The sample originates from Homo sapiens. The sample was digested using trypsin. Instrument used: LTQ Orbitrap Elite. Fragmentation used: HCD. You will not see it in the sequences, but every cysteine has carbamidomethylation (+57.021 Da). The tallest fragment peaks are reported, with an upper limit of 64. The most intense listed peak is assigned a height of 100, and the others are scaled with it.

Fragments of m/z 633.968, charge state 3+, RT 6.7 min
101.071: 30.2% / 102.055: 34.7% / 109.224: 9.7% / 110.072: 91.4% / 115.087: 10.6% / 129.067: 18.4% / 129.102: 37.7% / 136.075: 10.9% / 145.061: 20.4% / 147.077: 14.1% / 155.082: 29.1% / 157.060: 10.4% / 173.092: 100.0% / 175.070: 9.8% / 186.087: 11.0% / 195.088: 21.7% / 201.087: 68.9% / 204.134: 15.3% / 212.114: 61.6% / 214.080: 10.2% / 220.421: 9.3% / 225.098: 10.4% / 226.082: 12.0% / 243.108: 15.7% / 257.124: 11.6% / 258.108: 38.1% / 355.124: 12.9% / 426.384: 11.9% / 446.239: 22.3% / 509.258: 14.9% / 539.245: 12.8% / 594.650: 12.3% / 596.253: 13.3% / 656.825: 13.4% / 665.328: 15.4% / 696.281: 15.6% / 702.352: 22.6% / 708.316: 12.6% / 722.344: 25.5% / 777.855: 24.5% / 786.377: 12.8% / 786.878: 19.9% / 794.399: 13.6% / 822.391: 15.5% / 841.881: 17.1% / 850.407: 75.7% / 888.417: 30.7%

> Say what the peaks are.
immonium Q (101.07); immonium E (102.06); int(GA) (129.07); y(1)-H2O+ (129.10); a(2)+ (173.09); int(QG) (186.09); b(2)+ (201.09); y(2)+ (204.13); int(QN) (243.11); int(GAQ) (257.12); b(3)+ (258.11); y(4)+ (446.24); y(13)++ (665.33); y(7)+ (702.35); y(14)++ (722.34); y(15)++ (786.38); y(15)++ M+1 (786.88); y(17)++ (850.41); y(9)+ (888.42)

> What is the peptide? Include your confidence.
1. AEGAQNQGQKGEGAQNQGK	99%

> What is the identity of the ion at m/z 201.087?
The ion at m/z 201.087 is b(2)+, corresponding to the first 2 residues (AE), charge 1+.

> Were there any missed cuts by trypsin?
Cleavage did not occur after K10; the total is 1.

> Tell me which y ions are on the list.
y2, y4, y7, y9, y13, y14, y15 and y17.